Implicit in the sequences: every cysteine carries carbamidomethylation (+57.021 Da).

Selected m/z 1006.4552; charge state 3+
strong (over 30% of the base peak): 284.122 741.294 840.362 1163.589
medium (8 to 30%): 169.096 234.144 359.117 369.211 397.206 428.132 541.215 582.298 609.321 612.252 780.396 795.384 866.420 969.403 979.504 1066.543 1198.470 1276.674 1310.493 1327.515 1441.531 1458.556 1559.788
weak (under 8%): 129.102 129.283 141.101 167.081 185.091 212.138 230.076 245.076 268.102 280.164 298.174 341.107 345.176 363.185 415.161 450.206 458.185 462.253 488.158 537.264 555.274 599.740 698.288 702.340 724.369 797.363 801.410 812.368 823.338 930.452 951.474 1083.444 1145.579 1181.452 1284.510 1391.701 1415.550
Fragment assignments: 234.144 is y2 | 363.185 is y3 | 462.253 is y4 | 609.321 is y5 | 795.384 is y7 | 866.420 is y8 | 979.504 is y9 | 1066.543 is y10 | 1163.589 is y11 | 582.298 is y11^2+ | 1276.674 is y12 | 1391.701 is y13 | 1559.788 is y15 | 780.396 is y15^2+ | 268.102 is b2 | 428.132 is b3 | 541.215 is b4 | 612.252 is b5 | 741.294 is b6 | 840.362 is b7 | 969.403 is b8 | 1083.444 is b9 | 1198.470 is b10 | 599.740 is b10^2+ | 1327.515 is b11 | 1458.556 is b12 | 129.102 is y1-H2O | 345.176 is y3-H2O | 1145.579 is y11-H2O | 1181.452 is b10-NH3 | 1310.493 is b11-NH3 | 1441.531 is b12-NH3 | 812.368 is a7 | 141.101 is int(PA-CO) | 167.081 is int(PS-H2O) | 169.096 is int(PA) | 185.091 is int(PS) | 230.076 is int(ND) | 245.076 is int(DE) | 280.164 is int(LPS-H2O) | 284.122 is int(PAD) | 298.174 is int(LPS) | 341.107 is int(END-H2O) | 359.117 is int(END) | 369.211 is int(PSLA) | 397.206 is int(PADL) | 415.161 is int(MPAD) | 458.185 is int(VEND) | 488.158 is int(ENDE) | 555.274 is int(PSLAAD)
What it could be: {"(+43.01)-SHCIAEVENDEMPADLPSLAADFVESK": "good, 90%"}
Share of listed intensity explained: 92%
Bonds covered: 22 of 26
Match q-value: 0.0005
Protein: Albumin (ALB, P02768)
Position in protein: 311-337
Stretches of unproven order: S1-H2, P13-A14, A21-D22, S26-K27

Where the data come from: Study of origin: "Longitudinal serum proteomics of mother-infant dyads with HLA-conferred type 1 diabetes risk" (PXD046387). The sample is from Homo sapiens. Experimental condition: material: cord blood serum; clinical group: HLA-conferred type 1 diabetes risk; time: birth. The proteins underwent trypsin digestion. Spectra from Q Exactive HF, fragmentation method HCD.